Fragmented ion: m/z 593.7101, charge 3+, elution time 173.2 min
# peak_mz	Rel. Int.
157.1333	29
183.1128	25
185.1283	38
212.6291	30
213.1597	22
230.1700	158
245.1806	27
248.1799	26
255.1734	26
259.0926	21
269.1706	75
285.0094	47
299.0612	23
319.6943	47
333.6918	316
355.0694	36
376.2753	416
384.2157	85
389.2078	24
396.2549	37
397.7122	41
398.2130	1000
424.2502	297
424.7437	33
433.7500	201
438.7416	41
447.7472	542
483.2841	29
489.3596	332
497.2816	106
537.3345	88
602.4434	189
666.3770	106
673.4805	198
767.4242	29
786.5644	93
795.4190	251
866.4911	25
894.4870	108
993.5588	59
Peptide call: (tmt)-GHLEEVVLALLK(tmt)
Confidence: firm, 99%
Modified residues: a TMT 6/10/11-plex tag on the N-terminus and a TMT 6/10/11-plex tag on K12; Elemental formula: C77[13C]8H145N17[15N]2O21; Theoretical neutral mass: 1778.1072 Da; Bonds covered: 10 of 11; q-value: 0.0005; Protein match: Annexin A1 (ANXA1, P04083); Location: 102-113; Peptide ends: one end was not made by the enzyme
What each peak is: 398.2130 -> b5++, 447.7472 -> b6++, 376.2753 -> y1, 489.3596 -> y2, 333.6918 -> b4++, 424.2502 -> b2, 795.4190 -> b5, 673.4805 -> y4, 602.4434 -> y3, 230.1700 -> intact tag, 894.4870 -> b6, 497.2816 -> b7++, 666.3770 -> b4, 786.5644 -> y5, 537.3345 -> b3, 269.1706 -> b3++, 993.5588 -> b7, 438.7416 -> b6-H2O++, 185.1283 -> int LA, 396.2549 -> a2, 212.6291 -> b2++, 157.1333 -> int LA-CO, 767.4242 -> a5, 245.1806 -> y2++, 866.4911 -> a6, 389.2078 -> b5-H2O++, 213.1597 -> int VL, 259.0926 -> int EE

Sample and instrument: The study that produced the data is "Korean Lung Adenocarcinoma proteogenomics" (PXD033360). The sample analysed here came from Homo sapiens. Recorded for this sample: material: lung tissue; clinical group: never-smoker lung adenocarcinoma without EGFR or ALK alteration; extract: tryptic peptides, high-pH reversed-phase fraction, global proteome; fraction: 20. The digestion used trypsin. MS2 spectra: HCD, acquired on Q Exactive.